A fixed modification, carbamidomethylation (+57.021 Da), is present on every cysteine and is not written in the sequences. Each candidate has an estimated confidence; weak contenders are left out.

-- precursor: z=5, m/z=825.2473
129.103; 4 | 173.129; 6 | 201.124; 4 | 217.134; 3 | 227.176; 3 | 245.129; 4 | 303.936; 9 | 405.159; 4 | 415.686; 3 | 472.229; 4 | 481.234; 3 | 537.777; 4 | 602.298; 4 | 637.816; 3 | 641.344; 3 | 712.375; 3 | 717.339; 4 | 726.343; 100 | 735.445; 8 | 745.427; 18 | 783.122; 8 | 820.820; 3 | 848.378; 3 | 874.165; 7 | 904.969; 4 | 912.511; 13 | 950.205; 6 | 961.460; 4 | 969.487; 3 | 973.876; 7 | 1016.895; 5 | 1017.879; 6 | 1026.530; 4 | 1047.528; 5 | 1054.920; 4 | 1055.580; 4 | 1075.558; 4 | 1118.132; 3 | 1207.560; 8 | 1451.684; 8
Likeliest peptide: unknown

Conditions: Biological source: Mus musculus. Experimental condition: genotype: wild type; health: healthy. Digestion protease: trypsin. Data were collected with HCD fragmentation on Q Exactive HF-X.